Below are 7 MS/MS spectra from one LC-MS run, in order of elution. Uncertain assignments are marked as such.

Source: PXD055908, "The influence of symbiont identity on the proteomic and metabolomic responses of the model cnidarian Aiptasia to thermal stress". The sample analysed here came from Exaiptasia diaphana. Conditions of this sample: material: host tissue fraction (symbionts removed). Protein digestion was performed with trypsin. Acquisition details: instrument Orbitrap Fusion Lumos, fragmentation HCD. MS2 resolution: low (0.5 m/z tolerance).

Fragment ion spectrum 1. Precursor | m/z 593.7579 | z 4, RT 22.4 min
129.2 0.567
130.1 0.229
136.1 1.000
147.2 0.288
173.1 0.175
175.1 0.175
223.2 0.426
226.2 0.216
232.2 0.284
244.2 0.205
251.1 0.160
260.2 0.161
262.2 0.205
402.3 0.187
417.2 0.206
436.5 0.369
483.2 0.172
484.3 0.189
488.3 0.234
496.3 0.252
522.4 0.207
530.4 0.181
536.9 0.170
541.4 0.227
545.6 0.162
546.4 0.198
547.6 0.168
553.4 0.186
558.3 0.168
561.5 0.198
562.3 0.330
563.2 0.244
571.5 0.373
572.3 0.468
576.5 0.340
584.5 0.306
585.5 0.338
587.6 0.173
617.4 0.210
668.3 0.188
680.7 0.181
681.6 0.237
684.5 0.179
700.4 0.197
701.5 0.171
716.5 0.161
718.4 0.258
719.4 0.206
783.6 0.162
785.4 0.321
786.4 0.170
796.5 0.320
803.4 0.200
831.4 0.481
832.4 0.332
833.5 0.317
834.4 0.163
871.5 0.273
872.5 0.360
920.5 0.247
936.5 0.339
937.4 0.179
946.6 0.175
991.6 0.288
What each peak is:
147.2: y1 +K
262.2: y2 +D
562.3: y5 +GKD
718.4: y7 +GV
833.5: y8 +N(deam)
920.5: y9 +S
991.6: y10 +A
668.3: b6
831.4: b7 +Y
129.2: y1-H2O
244.2: y2-H2O
700.4: y7-H2O
496.3: b4 or y10++
136.1: Y immonium
832.4: b7 isotope
834.4: y8 isotope
Sequence: TQHEDGYYQC(cam)VASN(deam)GVGKDDK
How sure: 85%
Calculated mass: 2371.0023 Da; Error: +0.1 ppm; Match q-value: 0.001; Source protein: Neuroglian-like (A0A913YNL4); Location: 310-330; Species: Exaiptasia diaphana; Order taken from the database: T1-G6, Y8-V11, G15-V16, G17-D19

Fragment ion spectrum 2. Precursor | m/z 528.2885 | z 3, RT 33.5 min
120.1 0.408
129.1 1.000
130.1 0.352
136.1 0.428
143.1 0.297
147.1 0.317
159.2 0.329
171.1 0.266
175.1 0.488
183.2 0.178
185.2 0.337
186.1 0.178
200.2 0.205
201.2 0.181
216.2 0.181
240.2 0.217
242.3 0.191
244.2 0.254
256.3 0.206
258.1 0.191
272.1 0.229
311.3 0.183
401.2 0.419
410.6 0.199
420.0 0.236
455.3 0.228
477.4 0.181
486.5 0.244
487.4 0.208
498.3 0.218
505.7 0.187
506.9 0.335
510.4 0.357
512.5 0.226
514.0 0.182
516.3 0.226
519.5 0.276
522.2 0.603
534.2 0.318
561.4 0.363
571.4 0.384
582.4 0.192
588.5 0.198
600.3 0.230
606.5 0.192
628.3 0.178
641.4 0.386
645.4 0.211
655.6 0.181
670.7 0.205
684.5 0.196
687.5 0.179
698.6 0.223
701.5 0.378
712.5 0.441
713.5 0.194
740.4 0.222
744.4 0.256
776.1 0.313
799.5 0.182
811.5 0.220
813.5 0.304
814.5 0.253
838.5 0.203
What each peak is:
175.1: y1 +R
600.3: y5
701.5: y6 +T
838.5: y7 +H
420.0: y7++
401.2: b3 +RED
498.3: b4 +P
645.4: b5 +F
744.4: b6 +V
628.3: b5-NH3
129.1: a1
582.4: y5-H2O or y10-H2O++
522.2: prec-H2O+++
120.1: F immonium
Sequence: REDPFVHTIQIAR as its M+1 isotope
How sure: 99%
Calculated mass: 1580.8423 Da; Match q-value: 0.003; Source protein: Aminotransferase class V domain-containing protein (A0A913Y9N0); Location: 104-116; Species: Exaiptasia diaphana; Order taken from the database: R1-D3, I9-A12

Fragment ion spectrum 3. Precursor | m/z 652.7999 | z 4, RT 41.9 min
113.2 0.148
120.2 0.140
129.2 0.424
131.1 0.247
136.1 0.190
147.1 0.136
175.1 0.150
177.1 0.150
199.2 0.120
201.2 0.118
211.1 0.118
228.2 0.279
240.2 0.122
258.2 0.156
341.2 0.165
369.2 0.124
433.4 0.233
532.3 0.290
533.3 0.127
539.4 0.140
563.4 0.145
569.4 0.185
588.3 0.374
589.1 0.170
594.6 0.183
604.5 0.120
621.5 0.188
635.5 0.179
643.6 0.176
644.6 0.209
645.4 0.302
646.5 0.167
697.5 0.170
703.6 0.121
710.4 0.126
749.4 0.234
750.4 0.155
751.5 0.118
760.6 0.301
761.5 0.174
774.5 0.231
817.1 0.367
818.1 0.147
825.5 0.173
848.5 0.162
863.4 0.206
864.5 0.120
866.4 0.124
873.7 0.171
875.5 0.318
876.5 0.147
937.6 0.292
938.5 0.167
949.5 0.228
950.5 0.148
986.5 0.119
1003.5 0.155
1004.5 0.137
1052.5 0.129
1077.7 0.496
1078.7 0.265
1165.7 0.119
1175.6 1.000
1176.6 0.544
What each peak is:
147.1: y1 +K
760.6: y13++
817.1: y14++ +I
863.4: b7
129.2: y1-H2O
258.2: y2-H2O
588.3: b5-H2O
177.1: a1
873.7: y15++ or b15++
120.2: F immonium
136.1: Y immonium
864.5: b7 isotope
Sequence: (cam)-FNDDGQELIDGNHYASEEIKEK
How sure: 35%

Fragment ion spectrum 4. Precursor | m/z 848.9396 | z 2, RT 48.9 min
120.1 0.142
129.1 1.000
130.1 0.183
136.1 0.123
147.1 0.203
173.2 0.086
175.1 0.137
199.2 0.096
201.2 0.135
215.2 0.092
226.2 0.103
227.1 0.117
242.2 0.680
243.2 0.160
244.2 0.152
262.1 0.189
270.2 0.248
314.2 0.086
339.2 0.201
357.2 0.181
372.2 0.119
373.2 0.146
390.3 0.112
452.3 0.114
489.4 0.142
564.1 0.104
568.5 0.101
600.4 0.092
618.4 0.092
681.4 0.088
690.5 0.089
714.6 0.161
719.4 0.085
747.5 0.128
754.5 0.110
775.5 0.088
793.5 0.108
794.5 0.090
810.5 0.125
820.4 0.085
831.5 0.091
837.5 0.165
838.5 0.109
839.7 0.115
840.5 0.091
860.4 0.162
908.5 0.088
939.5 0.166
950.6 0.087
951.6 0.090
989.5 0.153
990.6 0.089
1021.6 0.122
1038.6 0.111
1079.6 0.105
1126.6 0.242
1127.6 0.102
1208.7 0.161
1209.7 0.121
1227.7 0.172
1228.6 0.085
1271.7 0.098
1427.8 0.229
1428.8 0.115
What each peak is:
147.1: y1 +K
262.1: y2 +D
390.3: y3 +Q
489.4: y4 +V
618.4: y5 +E
747.5: y6 +E
860.4: y7 +L
989.5: y8 +E
1126.6: y9 +H
564.1: y9++
1227.7: y10 +T
1427.8: y12 +SL
714.6: y12++
270.2: b2 +(cam)-VI
357.2: b3 +S
837.5: b7
950.6: b8 +L
1079.6: b9 +E
1208.7: b10 +E
372.2: y3-H2O
373.2: y3-NH3
600.4: y5-H2O
339.2: b3-H2O
452.3: b4-H2O
690.5: b6-H2O
129.1: a1
242.2: a2
838.5: b7 isotope
990.6: y8 isotope
1127.6: y9 isotope
1209.7: b10 isotope
1228.6: y10 isotope
1428.8: y12 isotope
Sequence: (cam)-VISLTHELEEVQDK
How sure: 65%

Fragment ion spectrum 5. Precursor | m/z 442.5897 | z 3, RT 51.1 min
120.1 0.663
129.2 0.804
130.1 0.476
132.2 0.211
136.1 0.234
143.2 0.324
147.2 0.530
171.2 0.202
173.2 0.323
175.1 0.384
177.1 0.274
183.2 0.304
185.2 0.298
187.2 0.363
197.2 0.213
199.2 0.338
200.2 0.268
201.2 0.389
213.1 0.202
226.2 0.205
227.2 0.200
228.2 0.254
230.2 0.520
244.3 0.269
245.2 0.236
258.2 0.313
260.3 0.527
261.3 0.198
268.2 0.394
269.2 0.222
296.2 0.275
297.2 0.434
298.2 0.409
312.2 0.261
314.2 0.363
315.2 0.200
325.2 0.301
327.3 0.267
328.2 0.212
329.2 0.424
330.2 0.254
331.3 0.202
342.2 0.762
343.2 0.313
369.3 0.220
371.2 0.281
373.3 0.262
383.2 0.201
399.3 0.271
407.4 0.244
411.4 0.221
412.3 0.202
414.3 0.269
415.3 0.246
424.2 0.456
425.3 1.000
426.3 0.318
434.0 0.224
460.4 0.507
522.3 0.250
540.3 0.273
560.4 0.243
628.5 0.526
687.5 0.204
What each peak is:
147.2: y1 +K
260.3: y2 +L
373.3: y3 +I
460.4: y4 +S
687.5: y6 +NL
342.2: b2 +(cam)-FH
540.3: b4 +PT
434.0: b7++ +VNL
129.2: y1-H2O
522.3: b4-H2O
177.1: a1
314.2: a2
411.4: a3
120.1: F immonium
Sequence: (cam)-FHPTVNLSILK
How sure: 45%
Other contenders: FH(cam)PTVNLSILK (30%)
These differ only in where the modification sits.

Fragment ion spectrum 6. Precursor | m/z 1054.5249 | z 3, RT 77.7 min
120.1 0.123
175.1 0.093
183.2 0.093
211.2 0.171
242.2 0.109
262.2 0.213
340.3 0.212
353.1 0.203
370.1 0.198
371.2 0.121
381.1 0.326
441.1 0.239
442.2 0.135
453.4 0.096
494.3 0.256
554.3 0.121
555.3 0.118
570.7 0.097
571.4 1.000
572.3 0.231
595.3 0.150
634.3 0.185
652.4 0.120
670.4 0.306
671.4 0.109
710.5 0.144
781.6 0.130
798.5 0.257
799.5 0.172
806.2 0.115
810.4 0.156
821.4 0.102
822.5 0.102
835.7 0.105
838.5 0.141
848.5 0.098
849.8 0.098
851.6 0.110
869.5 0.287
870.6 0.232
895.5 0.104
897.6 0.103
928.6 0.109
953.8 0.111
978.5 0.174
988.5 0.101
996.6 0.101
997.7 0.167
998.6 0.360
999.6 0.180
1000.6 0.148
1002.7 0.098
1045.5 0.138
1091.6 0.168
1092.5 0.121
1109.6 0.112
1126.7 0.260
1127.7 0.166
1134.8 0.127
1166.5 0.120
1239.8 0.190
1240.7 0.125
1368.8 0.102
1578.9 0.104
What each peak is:
175.1: y1 +R
262.2: y2 +S
571.4: y5 +PLV
670.4: y6 +V
798.5: y7 +Q
869.5: y8 +A
998.6: y9 +E
1126.7: y10 +Q
1239.8: y11 +L
1368.8: y12 +E
1578.9: y14 +PL
381.1: b2 +(cam)-C(cam)Y
494.3: b3 +I
595.3: b4 +T
652.4: b5 +G
838.5: b6 +W
895.5: b7 +G
996.6: b8 +T
897.6: b17++
554.3: y5-NH3
851.6: y8-H2O
634.3: b5-H2O
978.5: b8-H2O
1091.6: b9-H2O
353.1: a2
810.4: a6
1109.6: b9 or y10-NH3
572.3: y5 isotope
671.4: y6 isotope
799.5: y7 isotope
999.6: y9 isotope
1092.5: b9-H2O isotope
1127.7: y10 isotope
1240.7: y11 isotope
Sequence: (cam)-C(cam)YITGWGTLSSGGDAPLELQEAQVPLVSR
How sure: 75%

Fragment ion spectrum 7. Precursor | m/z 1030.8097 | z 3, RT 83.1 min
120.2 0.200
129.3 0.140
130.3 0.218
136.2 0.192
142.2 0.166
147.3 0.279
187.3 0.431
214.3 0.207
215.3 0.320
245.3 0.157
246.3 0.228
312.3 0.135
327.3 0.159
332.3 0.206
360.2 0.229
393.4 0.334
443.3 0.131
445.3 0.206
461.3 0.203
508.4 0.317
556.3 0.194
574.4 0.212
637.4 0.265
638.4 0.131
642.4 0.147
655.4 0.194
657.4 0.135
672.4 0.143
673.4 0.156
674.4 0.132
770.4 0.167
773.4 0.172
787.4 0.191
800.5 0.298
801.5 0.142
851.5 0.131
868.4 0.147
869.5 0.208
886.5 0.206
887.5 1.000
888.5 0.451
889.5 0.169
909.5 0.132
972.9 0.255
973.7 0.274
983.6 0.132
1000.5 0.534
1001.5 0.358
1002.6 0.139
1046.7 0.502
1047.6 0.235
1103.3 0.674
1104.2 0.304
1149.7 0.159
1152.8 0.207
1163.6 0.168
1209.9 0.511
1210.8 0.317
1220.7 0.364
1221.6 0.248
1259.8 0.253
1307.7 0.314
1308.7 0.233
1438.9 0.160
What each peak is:
147.3: y1 +K
246.3: y2 +V
393.4: y3 +F
508.4: y4 +D
637.4: y5 +E
800.5: y6 +Y
887.5: y7 +S
1000.5: y8 +I
1163.6: y9 +Y
1220.7: y10 +G
1307.7: y11 +S
972.9: y17++
1046.7: y18++ +F
1103.3: y19++ +L
1152.8: y20++ +V
1209.9: y21++ +N
1438.9: y25++
215.3: b2 +LT
445.3: b4 +DD
574.4: b5 +E
673.4: b6 +V
787.4: b7 +N
886.5: b8 +V
983.6: y8-NH3
312.3: b3-H2O
556.3: b5-H2O
655.4: b6-H2O
770.4: b7-NH3
868.4: b8-H2O
187.3: a2
869.5: b8-NH3 or y7-H2O
120.2: F immonium
136.2: Y immonium
638.4: y5 isotope
801.5: y6 isotope
888.5: y7 isotope
1001.5: y8 isotope
1221.6: y10 isotope
1308.7: y11 isotope
Sequence: LTDDEVNVLFGTVDDQSGYISYEDFVK, carrying a sodium ion in place of a proton (+21.982 Da) at an undetermined site
How sure: 90%
Source protein: EF-hand domain-containing protein (A0A913YBM6); Location: 141-167; Species: Exaiptasia diaphana